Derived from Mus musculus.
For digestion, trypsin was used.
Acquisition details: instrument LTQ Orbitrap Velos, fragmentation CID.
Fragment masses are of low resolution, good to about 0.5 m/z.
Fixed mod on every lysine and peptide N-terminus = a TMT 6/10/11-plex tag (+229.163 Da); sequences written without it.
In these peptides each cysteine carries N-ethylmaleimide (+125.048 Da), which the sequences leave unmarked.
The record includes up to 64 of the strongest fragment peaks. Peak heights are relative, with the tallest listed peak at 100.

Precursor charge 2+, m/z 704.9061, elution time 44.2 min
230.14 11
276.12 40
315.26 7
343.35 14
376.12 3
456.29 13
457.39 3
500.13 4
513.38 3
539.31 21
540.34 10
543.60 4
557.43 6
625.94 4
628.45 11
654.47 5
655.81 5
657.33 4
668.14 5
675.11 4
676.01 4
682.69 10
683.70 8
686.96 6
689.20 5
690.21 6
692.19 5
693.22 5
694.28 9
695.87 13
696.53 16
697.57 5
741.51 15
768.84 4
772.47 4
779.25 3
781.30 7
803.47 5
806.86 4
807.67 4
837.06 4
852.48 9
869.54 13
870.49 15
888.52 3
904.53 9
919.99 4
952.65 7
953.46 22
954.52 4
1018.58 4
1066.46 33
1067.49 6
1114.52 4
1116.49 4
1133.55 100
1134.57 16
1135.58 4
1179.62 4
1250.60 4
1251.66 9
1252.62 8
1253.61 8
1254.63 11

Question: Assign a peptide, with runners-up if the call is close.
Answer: IITAIYNDTR [99%]

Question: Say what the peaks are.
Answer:
1133.55 → b8
276.12 → y2
1066.46 → y9
953.46 → y8
539.31 → b3-H2O
1134.57 → b8 13C
741.51 → b5
343.35 → b1
456.29 → b2
695.87 → precursor-H2O++
628.45 → b4
540.34 → b3-H2O 13C
904.53 → b6
852.48 → y7
315.26 → a1
781.30 → y6
557.43 → b3
1067.49 → y9 13C
954.52 → y8 13C
1018.58 → b7
457.39 → b2 13C